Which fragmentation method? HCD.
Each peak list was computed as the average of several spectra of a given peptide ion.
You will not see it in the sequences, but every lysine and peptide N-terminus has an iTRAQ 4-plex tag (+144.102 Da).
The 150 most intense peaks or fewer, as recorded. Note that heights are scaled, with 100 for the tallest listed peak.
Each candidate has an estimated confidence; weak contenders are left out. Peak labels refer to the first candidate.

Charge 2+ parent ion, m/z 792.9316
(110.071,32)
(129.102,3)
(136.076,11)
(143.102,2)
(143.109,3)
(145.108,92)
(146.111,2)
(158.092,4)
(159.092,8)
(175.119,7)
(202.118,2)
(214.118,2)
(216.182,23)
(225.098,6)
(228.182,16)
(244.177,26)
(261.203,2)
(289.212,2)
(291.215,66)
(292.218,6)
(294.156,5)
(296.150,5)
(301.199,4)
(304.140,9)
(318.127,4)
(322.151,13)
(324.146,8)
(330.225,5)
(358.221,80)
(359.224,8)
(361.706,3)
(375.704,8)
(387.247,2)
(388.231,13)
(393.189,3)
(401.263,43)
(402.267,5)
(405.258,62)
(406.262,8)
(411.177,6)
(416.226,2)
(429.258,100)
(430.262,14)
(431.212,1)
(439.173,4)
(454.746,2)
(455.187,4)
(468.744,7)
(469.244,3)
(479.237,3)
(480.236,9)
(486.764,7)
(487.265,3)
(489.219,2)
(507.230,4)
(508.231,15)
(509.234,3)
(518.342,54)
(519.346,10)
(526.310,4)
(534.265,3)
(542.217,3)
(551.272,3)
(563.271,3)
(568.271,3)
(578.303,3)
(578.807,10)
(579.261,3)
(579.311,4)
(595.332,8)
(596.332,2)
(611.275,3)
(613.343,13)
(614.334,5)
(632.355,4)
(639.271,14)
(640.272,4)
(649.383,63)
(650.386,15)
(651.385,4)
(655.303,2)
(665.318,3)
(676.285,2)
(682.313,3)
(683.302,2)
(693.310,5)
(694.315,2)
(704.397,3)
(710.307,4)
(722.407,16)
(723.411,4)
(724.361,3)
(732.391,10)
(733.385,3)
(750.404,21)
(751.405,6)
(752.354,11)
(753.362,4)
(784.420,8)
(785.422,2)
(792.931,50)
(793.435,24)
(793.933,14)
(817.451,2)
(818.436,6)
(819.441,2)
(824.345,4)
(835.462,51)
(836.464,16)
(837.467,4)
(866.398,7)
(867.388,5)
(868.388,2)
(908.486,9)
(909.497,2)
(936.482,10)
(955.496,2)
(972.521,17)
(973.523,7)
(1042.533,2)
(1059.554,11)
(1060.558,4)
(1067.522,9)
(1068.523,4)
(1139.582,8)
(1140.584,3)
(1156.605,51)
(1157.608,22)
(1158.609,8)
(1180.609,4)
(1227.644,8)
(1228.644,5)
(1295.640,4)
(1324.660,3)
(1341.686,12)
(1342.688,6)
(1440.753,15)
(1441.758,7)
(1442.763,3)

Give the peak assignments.
y1 +K (291.215), y2 +N (405.258), y3 +L (518.342), y4 +M (649.383), y5 +W (835.462), y6 +H (972.521), y6^2 (486.764), y7 +S (1059.554), y8 +P (1156.605), y8^2 (578.807), y9 +A (1227.644), y10 +N (1341.686), b1 +V (244.177), b2 +N (358.221), b3 +A (429.258), b4 +P (526.310), b5 +S (613.343), b6 +H (750.404), b6^2 (375.704), b7 +W (936.482), b7^2 (468.744), b8 +M (1067.522), b8^2 (534.265), b9 +L (1180.609), y2-H2O (387.247), y2-NH3 (388.231), y4-NH3 (632.355), y5-NH3 (818.436), y6-NH3 (955.496), y7-NH3 (1042.533), y8-NH3 (1139.582), y10-NH3 (1324.660), b5-H2O (595.332), b6-H2O (732.391), a1 (216.182), a2 (330.225), a3 (401.263), a6 (722.407), a7 (908.486), p-NH3^2 (784.420), p^2 (792.931), int. SH (225.098), int. HW-CO (296.150), int. PSH-H2O (304.140), int. WM (318.127), int. PSH (322.151), int. HW (324.146), int. APSH (393.189), int. SHW (411.177), int. WML (431.212), int. HWM (455.187), int. PSHW (508.231), int. SHWM (542.217), int. HWML (568.271), int. PSHWM (639.271), int. PSHWML (752.354), immonium H (110.071), immonium W (159.092), tag ion (145.108), tag ion iso1 (146.111), y1 iso1 (292.218), b2 iso1 (359.224), a3 iso1 (402.267), y2 iso1 (406.262), b3 iso1 (430.262), b7^2 iso1 (469.244), y6^2 iso1 (487.265), int. PSHW iso1 (509.234), y3 iso1 (519.346), y8^2 iso1 (579.311), b5-H2O iso1 (596.332), int. PSHWM iso1 (640.272), y4 iso1 (650.386), y4 iso2 (651.385), a6 iso1 (723.411), b6-H2O iso1 (733.385), b6 iso1 (751.405), int. PSHWML iso1 (753.362), p^2 iso1 (793.435), p^2 iso2 (793.933), y5-NH3 iso1 (819.441), y5 iso1 (836.464), y5 iso2 (837.467), a7 iso1 (909.497), y6 iso1 (973.523), y7 iso1 (1060.558), b8 iso1 (1068.523), y8-NH3 iso1 (1140.584), y8 iso1 (1157.608), y8 iso2 (1158.609), y9 iso1 (1228.644), y10 iso1 (1342.688)

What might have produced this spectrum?
VNAPSHWMLNK (confidence 99%)

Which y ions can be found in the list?
y1, y2, y3, y4, y5, y6, y7, y8, y9 and y10.